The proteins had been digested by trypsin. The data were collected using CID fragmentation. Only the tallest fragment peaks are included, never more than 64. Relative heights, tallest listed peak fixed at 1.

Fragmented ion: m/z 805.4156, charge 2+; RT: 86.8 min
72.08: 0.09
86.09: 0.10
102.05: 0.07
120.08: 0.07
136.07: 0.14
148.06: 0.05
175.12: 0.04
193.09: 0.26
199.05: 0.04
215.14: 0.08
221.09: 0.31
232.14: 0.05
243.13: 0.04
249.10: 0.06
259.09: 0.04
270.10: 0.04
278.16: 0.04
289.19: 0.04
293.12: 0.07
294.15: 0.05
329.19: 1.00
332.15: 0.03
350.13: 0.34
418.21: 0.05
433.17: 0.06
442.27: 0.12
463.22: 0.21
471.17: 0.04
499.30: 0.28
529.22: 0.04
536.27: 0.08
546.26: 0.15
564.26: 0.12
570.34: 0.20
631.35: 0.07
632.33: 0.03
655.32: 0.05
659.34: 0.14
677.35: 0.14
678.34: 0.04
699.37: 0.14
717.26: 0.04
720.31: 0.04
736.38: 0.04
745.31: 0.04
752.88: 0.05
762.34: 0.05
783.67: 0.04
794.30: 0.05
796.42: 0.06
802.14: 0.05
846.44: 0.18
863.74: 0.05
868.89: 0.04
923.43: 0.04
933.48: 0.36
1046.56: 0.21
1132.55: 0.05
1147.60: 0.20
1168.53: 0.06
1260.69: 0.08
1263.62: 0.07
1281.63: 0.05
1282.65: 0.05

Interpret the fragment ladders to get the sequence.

The precursor appears at m/z 805.4156 with charge 2+; its neutral mass is 1608.817 Da.

We read the y series from the C-terminus, starting from water plus a proton (19.018):
y1 175.12: +156.10 = R
y2 232.14: +57.02 = G
y3 329.19: +97.05 = P
y4 442.27: +113.08 = L/I
y5 499.30: +57.03 = G
y6 570.34: +71.04 = A
y7 699.37: +129.03 = E
y8 846.44: +147.07 = F
y9 933.48: +87.04 = S
y10 1046.56: +113.08 = L/I
y11 1147.60: +101.04 = T
y12 1260.69: +113.09 = L/I
MH+ - last y ion: 349.13 = a mass that would fit W + Y

In the b series, reading runs from the N-terminus and begins at a proton (1.007):
b2 221.09: +220.08 = a mass that would fit G + Y
b3 350.13: +129.04 = E
b4 463.22: +113.09 = L/I
b5 564.26: +101.04 = T
b6 677.35: +113.09 = L/I
b? 1281.63: +604.28 = residues not identified by this step
Step from the final b ion to the whole peptide (MH+ - H2O): 310.18 = residues not identified by this step

Result: [gap 220.08]ELTLSFEAGLPGR, incomplete where a mass is shown. Leu and Ile weigh the same, so both are written L.

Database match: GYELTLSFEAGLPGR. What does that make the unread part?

The gap of 220.08 is GY, calculated 220.085.
Whole peptide: calculated 1608.815 Da, measured 1608.817.

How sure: 99%
Ions assigned: L/I immonium 86.09; E immonium 102.05; F immonium 120.08; Y immonium 136.07; y1 175.12; a2 193.09; int. LT 215.14; b2 221.09; y2 232.14; y3 329.19; b3 350.13; y4 442.27; b4 463.22; y5 499.30; a5 536.27; b5-H2O 546.26; b5 564.26; y6 570.34; b6-H2O 659.34; b6 677.35; y7 699.37; parent-H2O^2+ 796.42; y8 846.44; y9 933.48; y10 1046.56; y11 1147.60; y12 1260.69; b12-H2O 1263.62; b12 1281.63